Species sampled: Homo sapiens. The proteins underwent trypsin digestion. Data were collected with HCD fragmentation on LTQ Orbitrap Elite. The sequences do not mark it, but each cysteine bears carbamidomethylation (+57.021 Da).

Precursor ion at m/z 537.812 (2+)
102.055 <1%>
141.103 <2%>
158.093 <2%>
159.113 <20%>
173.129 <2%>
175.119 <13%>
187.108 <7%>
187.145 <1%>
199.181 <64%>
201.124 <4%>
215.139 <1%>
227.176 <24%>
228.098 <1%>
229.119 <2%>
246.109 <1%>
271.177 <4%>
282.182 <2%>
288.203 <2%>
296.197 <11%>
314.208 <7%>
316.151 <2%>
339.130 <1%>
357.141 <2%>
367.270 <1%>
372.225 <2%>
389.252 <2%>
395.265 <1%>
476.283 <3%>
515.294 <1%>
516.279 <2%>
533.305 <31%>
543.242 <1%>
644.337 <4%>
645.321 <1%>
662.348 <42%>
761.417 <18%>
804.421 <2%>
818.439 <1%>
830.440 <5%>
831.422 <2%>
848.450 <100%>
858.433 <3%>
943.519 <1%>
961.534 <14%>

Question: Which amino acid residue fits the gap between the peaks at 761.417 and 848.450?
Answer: Measured gap 87.033 versus residue mass 87.032: a match to serine (S).

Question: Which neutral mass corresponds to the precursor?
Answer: 1073.609 Da, the result of (m/z minus 1.00728) times 2.

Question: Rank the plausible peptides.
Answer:
  LLSVEGSTLR, probability 99%

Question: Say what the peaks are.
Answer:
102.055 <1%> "E immonium"
141.103 <2%> "unassigned"
158.093 <2%> "y1-NH3+"
159.113 <20%> "int(SV-CO)"
173.129 <2%> "int(LS-CO)"
175.119 <13%> "y1+"
187.108 <7%> "int(SV)"
187.145 <1%> "int(TL-CO)"
199.181 <64%> "a2+"
201.124 <4%> "int(LS)"
215.139 <1%> "int(TL)"
227.176 <24%> "b2+"
228.098 <1%> "int(GST-H2O)"
229.119 <2%> "int(VE)"
246.109 <1%> "int(GST)"
271.177 <4%> "y2-NH3+"
282.182 <2%> "unassigned"
288.203 <2%> "y2+"
296.197 <11%> "b3-H2O+"
314.208 <7%> "b3+"
316.151 <2%> "int(SVE)"
339.130 <1%> "unassigned"
357.141 <2%> "unassigned"
367.270 <1%> "unassigned"
372.225 <2%> "y3-NH3+"
389.252 <2%> "y3+"
395.265 <1%> "b4-H2O+"
476.283 <3%> "y4+"
515.294 <1%> "y5-H2O+"
516.279 <2%> "y5-NH3+"
533.305 <31%> "y5+"
543.242 <1%> "unassigned"
644.337 <4%> "y6-H2O+"
645.321 <1%> "y6-NH3+"
662.348 <42%> "y6+"
761.417 <18%> "y7+"
804.421 <2%> "unassigned"
818.439 <1%> "unassigned"
830.440 <5%> "y8-H2O+"
831.422 <2%> "y8-NH3+"
848.450 <100%> "y8+"
858.433 <3%> "unassigned"
943.519 <1%> "y9-H2O+"
961.534 <14%> "y9+"

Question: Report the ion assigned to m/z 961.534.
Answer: At m/z 961.534 the ion is y9+, which denotes the last 9 residues (LSVEGSTLR), charge 1+.